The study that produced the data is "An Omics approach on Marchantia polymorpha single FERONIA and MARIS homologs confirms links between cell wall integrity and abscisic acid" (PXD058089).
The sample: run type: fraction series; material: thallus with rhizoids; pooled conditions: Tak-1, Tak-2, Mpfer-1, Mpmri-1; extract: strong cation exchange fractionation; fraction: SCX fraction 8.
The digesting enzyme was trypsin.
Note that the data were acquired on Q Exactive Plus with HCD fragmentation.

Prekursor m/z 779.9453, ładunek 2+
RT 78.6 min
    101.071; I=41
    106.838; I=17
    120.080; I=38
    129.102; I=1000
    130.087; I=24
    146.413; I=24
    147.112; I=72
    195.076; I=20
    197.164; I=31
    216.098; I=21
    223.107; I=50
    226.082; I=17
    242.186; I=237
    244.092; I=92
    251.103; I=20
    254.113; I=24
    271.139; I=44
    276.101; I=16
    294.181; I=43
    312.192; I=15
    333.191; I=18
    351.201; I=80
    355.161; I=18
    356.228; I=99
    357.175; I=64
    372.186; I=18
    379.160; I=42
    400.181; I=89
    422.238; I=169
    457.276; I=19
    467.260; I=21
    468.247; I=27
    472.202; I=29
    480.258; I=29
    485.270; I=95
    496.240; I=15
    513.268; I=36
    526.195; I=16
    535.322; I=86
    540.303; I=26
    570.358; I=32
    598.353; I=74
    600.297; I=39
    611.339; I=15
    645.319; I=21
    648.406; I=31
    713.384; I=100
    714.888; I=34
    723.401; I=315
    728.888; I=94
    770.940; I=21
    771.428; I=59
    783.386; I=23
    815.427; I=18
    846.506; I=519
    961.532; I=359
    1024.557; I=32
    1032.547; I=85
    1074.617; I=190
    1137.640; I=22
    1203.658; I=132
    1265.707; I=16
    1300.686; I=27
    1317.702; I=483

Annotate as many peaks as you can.
120.080	F immonium
129.102	y1-H2O
130.087	y1-NH3
147.112	y1
216.098	internal NE-CO
226.082	internal NE-H2O
242.186	b2
244.092	internal NE
294.181	y2
312.192	internal PTL
351.201	y3
356.228	b3
357.175	internal NEI
372.186	internal KNE
422.238	y4
457.276	a4
467.260	b4-H2O
468.247	b4-NH3
472.202	internal NEID
485.270	b4
535.322	y5
570.358	a5
598.353	b5
648.406	y6
713.384	b6
714.888	y13-NH3(2+)
723.401	y13(2+)
770.940	parent-H2O(2+)
771.428	parent-NH3(2+)
846.506	y8
961.532	y9
1024.557	b9
1074.617	y10
1137.640	b10
1203.658	y11
1265.707	b12
1317.702	y12

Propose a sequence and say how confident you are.
IKNEIDPTLIAGFK, high, 99%
Probably mixed in: SYQM(+15.99)PEQVVFWK, 2+, precursor 779.37. Ions: b2 251.103, y2 333.191, b3 379.160, y3 480.258, b4 526.195, y8 1032.547